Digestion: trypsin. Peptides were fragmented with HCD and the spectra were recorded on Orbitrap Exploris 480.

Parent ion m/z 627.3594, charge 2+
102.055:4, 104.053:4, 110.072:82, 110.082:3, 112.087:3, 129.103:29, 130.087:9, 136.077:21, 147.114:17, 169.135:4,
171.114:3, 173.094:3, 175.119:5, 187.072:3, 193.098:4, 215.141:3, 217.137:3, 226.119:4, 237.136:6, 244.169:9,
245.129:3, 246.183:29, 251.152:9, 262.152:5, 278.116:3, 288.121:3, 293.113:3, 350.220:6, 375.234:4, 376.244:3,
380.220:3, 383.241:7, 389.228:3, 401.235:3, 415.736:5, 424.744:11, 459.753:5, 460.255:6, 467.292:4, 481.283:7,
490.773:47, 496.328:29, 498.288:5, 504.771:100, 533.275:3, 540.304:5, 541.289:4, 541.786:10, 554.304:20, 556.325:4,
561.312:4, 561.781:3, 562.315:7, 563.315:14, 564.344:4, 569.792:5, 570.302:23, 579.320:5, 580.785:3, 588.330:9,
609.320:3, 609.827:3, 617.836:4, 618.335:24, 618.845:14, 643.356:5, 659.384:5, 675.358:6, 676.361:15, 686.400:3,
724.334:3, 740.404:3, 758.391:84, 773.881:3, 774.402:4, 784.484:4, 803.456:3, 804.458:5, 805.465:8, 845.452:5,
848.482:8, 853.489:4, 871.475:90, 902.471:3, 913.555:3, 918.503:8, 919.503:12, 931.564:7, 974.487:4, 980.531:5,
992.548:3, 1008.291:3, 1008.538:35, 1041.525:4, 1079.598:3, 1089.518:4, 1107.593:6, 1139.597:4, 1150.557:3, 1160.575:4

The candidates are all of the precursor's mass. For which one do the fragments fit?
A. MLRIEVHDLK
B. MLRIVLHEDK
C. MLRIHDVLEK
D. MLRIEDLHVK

D (MLRIEDLHVK). Matches (b and y ions) = 8 for A, 7 for B, 7 for C and 15 for D.

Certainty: near certain
Assigned peaks: 147.11 y1, 246.18 y2, 383.24 y3, 496.33 y4, 740.40 y6, 853.49 y7, 245.13 b2, 401.24 b3, 643.36 b5, 758.39 b6, 871.48 b7, 1008.54 b8, 504.77 b8^2, 1107.59 b9, 554.30 b9^2, 129.10 y1-H2O, 130.09 y1-NH3, 992.55 y8-NH3, 217.14 a2, 618.85 prec-NH3^2, 237.14 HV internal, 251.15 LH internal, 350.22 LHV internal, 102.06 immonium E, 104.05 immonium M, 110.07 immonium H, 112.09 immonium R-NH3